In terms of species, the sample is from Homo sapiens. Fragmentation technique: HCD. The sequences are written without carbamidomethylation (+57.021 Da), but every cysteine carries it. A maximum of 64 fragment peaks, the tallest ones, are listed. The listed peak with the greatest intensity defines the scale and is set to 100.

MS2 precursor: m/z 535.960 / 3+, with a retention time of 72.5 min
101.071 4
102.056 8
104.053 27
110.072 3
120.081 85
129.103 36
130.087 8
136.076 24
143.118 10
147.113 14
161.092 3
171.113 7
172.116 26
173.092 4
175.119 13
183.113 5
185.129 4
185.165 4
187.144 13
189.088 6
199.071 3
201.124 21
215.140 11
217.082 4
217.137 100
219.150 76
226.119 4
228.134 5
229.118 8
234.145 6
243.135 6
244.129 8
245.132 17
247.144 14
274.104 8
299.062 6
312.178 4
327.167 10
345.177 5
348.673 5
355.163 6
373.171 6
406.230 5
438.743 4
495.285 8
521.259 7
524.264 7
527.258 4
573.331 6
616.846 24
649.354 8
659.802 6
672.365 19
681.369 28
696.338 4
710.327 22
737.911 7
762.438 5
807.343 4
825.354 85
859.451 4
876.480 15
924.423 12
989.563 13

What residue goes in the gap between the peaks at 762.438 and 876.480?
The match is asparagine (N): gap 114.042, residue mass 114.043.

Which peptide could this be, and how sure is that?
MIESGVINLKDATSK (confidence 90%)

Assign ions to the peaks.
- 102.056: immonium E
- 104.053: immonium M
- 129.103: y1-H2O
- 130.087: y1-NH3
- 147.113: y1
- 217.137: a2
- 226.119: SGV-H2O internal
- 234.145: y2
- 244.129: SGV internal
- 245.132: b2
- 274.104: ESG internal
- 373.171: ESGV internal
- 406.230: y4
- 438.743: y8 2+
- 495.285: y9 2+
- 521.259: y5
- 573.331: y11 2+
- 616.846: y12 2+
- 649.354: y6
- 672.365: y13-H2O 2+
- 681.369: y13 2+
- 737.911: y14 2+
- 762.438: y7
- 859.451: y8-NH3
- 876.480: y8
- 989.563: y9

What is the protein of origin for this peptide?
ATP synthase F(1) complex subunit beta, mitochondrial (ATP5F1B, P06576), residues 250 to 264.

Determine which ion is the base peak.
At m/z 217.137 the ion is a2, which denotes the first 2 residues (MI), charge 1+, minus CO.

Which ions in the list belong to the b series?
b2.